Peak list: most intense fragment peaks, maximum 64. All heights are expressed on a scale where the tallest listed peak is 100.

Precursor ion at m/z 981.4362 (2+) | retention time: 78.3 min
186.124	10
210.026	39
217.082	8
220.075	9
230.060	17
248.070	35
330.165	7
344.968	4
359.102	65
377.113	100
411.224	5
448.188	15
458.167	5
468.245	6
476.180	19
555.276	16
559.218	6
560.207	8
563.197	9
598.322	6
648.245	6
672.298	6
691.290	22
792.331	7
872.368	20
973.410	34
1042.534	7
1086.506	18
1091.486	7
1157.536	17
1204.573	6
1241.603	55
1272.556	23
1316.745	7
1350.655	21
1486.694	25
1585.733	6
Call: C[Carbamidomethyl]SEVTLDAITSDDSGKTY
Reliability: 99%
Mods: carbamidomethylation on C1; Formula: C80H128N20O35S; Precursor error: +0.3 ppm; Explained intensity: 69%; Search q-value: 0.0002; Protein: Hemopexin (hpxb, A0A1S3MVQ2); Location: 252-269; Termini: one end was not made by the enzyme; Residues whose order the peaks leave open: C1-S2, T5-L6, S11-D13, K16-Y18
Peak annotations:
186.124	10 internal-GK
210.026	39 ?
217.082	8 internal-SE
220.075	9 a2
230.060	17 b2-H2O
248.070	35 b2
330.165	7 internal-EVT
344.968	4 ?
359.102	65 b3-H2O
377.113	100 b3
411.224	5 y3
448.188	15 a4
458.167	5 b4-H2O
468.245	6 y4
476.180	19 b4
555.276	16 y5
559.218	6 b5-H2O
560.207	8 ?
563.197	9 ?
598.322	6 ?
648.245	6 ?
672.298	6 b6-H2O
691.290	22 ?
792.331	7 ?
872.368	20 y8
973.410	34 y9
1042.534	7 ?
1086.506	18 y10
1091.486	7 ?
1157.536	17 y11
1204.573	6 ?
1241.603	55 ?
1272.556	23 y12
1316.745	7 ?
1350.655	21 ?
1486.694	25 y14
1585.733	6 ?

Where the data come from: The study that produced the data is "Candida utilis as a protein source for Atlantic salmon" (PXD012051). The sample was sourced from Salmo salar. Experimental condition: material: blood plasma. Protease used: trypsin. Measurements were performed with Q Exactive as the instrument.